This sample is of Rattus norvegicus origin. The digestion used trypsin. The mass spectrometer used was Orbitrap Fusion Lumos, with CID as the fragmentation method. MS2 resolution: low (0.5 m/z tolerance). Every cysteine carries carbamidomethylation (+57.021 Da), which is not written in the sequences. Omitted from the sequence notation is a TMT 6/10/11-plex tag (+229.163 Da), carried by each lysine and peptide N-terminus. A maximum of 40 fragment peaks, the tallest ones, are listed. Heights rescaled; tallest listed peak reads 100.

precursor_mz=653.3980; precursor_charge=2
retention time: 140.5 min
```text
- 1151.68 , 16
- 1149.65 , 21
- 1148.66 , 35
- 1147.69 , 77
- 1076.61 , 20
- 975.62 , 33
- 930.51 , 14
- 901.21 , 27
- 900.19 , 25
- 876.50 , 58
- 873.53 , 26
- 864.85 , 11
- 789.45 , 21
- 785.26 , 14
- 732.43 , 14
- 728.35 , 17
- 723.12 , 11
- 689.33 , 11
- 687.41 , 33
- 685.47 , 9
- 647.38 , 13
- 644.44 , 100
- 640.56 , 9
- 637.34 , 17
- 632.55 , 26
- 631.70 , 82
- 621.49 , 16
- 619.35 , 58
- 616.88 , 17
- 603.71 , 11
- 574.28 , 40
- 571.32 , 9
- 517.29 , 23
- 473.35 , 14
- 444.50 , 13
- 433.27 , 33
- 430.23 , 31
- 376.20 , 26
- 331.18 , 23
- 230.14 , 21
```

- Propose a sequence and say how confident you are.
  {"TVSGLWGK": "high"}

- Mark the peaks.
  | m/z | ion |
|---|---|
| 331.18 | b1 |
| 376.20 | y1 |
| 430.23 | b2 |
| 433.27 | y2 |
| 517.29 | b3 |
| 574.28 | b4 |
| 619.35 | y3 |
| 644.44 | precursor-H2O(2+) |
| 687.41 | b5 |
| 732.43 | y4 |
| 789.45 | y5 |
| 873.53 | b6 |
| 876.50 | y6 |
| 930.51 | b7 |
| 975.62 | y7 |

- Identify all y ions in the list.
  y1, y2, y3, y4, y5, y6 and y7.